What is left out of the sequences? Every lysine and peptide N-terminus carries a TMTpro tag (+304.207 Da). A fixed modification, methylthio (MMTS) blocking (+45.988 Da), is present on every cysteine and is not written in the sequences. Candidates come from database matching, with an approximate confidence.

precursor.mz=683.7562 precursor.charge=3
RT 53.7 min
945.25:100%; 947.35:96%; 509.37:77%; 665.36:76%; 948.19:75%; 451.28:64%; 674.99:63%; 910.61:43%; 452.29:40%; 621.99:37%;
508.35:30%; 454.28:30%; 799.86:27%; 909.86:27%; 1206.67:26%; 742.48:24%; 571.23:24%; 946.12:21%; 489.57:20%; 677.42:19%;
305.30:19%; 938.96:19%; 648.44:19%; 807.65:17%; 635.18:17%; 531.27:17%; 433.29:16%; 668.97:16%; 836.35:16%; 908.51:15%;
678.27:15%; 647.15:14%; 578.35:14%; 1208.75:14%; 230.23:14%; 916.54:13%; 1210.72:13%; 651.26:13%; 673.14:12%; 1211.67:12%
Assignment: QKLYTLQDK (0.99)
Monoisotopic mass: 2048.2452 Da
Mass error: +0.8 ppm
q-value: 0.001
Taxon: Homo sapiens
Neutral mass: 2048.247 Da
Order not shown by the fragments: Q1-Y4, L6-Q7
Ion assignments: y1 (451.28); b4^2 (571.23); b5^2 (621.99); y3-NH3 (677.42); b7^2 (742.48); b8^2 or y8-H2O^2 (799.86); y4 (807.65); y5 (908.51)

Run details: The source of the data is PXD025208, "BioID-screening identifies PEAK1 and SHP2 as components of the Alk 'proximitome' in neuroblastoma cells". The sample originates from Homo sapiens. The study used BioID proximity labelling to identify proteins near the receptor tyrosine kinase ALK in neuroblastoma cells. Cells expressing inducible ALK-BirA* fusions were stimulated with ALKAL ligands with or without the ALK inhibitor lorlatinib. Biotinylated proteins were pulled down and quantified by TMT multiplexing. Sample conditions: strain: neuroblastoma cell line expressing inducible ALK-BirA*; material: cells; extract: streptavidin pull-down of biotinylated proteins. Proteolytic enzyme: trypsin. The spectra come from Orbitrap Fusion Lumos, and fragmentation was by CID. Fragments were measured at unit resolution, so match them within 0.5 m/z.